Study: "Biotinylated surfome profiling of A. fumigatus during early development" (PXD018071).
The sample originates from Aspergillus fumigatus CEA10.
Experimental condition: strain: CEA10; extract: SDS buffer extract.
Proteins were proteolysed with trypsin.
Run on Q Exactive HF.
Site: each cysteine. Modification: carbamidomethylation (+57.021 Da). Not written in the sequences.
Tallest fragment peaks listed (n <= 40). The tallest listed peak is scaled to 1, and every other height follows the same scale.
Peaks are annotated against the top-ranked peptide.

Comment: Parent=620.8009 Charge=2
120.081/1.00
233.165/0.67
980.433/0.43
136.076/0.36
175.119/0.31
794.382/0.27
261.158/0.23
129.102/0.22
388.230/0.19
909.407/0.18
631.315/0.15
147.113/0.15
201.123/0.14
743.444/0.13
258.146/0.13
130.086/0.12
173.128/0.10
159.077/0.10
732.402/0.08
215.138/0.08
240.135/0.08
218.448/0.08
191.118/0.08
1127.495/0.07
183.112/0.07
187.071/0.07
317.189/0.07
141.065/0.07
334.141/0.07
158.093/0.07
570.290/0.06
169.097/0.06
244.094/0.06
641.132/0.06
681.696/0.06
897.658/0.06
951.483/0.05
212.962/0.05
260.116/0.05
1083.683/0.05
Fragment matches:
175.119  y1
317.189  y3
388.230  y4
631.315  y6
794.382  y7
909.407  y8
980.433  y9
1127.495  y10
261.158  b2
158.093  y1-NH3
233.165  a2
159.077  int(AD-CO)
187.071  int(AD)
244.094  int(NE)
334.141  int(FAD)
120.081  F immonium
136.076  Y immonium
Call: LFADYNEAAAR (0.99)
PTMs: none
Chemical formula: C55H81N15O18
Calculated monoisotopic mass: 1239.5884 Da
Mass error: -0.9 ppm
Backbone bonds with an ion: 8 of 10
Source protein: Clustered mitochondria protein homolog (clu1, Q4WXV2)
Location: 425-435
Observed mass: 1239.587 Da